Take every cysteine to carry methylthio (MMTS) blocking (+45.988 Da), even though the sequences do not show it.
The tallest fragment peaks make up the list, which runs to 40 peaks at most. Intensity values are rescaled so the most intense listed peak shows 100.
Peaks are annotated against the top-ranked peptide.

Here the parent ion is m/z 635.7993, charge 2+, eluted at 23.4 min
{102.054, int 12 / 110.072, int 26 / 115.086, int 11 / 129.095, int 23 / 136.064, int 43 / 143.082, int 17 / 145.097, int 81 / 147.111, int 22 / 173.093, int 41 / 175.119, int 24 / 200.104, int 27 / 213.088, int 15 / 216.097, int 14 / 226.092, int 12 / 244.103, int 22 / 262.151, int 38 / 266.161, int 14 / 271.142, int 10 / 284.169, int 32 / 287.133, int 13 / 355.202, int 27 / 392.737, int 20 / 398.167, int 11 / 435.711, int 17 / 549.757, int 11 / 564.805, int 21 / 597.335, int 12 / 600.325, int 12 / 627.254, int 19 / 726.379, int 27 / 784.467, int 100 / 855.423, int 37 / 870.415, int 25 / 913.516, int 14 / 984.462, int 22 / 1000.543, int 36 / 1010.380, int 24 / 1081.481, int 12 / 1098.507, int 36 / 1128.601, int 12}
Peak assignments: y1 at 147.111, y2 at 284.169, y3 at 355.202, y5 at 597.335, y6 at 726.379, y7 at 855.423, y8 at 984.462, y9 at 1098.507, y9 2+ at 549.757, b2 at 173.093, b3 at 287.133, y2-H2O at 266.161, y9-NH3 at 1081.481, b4-H2O at 398.167, a2 at 145.097, imm(E) at 102.054, imm(H) at 110.072
Matches:
1. TANEEEEIAHK: high, 99%
Molecular formula: C52H83N15O22; Theoretical neutral mass: 1269.5837 Da; Source protein: Protein-lysine N-trimethyltransferase SMYD5 (SMYD5, Q5ZIZ2); Precursor neutral mass: 1269.584 Da

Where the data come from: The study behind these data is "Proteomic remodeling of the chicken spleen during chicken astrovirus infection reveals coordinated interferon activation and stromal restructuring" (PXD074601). The sample was prepared from Gallus gallus. Cleavage enzyme: trypsin. Note that the instrument was Q Exactive.